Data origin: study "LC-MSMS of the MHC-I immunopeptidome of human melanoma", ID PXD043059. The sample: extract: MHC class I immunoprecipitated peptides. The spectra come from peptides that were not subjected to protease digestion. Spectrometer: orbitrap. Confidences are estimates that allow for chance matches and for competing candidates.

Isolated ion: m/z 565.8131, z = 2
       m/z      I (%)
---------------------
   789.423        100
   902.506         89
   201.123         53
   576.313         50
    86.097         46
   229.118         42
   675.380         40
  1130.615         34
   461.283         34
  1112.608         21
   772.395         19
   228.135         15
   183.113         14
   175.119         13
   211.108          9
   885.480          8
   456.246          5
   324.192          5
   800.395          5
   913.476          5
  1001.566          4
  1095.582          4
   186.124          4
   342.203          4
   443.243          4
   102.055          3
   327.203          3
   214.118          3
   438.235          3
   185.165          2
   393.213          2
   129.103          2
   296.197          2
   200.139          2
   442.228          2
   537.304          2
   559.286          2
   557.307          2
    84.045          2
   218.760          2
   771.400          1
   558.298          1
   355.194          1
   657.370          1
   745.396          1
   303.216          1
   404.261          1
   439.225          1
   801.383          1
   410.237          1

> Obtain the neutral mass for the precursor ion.
Taking the proton mass 1.00728 off the m/z and then multiplying by 2 gives 1129.612 Da.

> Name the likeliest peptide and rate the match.
EVINVDGTKR (firm)

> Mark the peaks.
* 789.423 = y7
* 902.506 = y8
* 201.123 = a2
* 576.313 = y5
* 86.097 = imm L/I
* 229.118 = b2
* 675.380 = y6
* 1130.615 = parent
* 461.283 = y4
* 772.395 = y7-NH3
* 228.135 = internal IN
* 175.119 = y1
* 211.108 = b2-H2O
* 885.480 = y8-NH3
* 456.246 = b4
* 324.192 = b3-H2O
* 1001.566 = y9
* 186.124 = internal NV-CO
* 342.203 = b3
* 443.243 = y8-NH3^2
* 102.055 = a1
* 327.203 = internal VIN
* 214.118 = internal NV
* 438.235 = b4-H2O
* 200.139 = internal IN-CO
* 442.228 = internal INVD
* 537.304 = b5-H2O
* 559.286 = y5-NH3
* 84.045 = imm E-H2O
* 558.298 = y5-H2O
* 657.370 = y6-H2O
* 303.216 = y2
* 404.261 = y3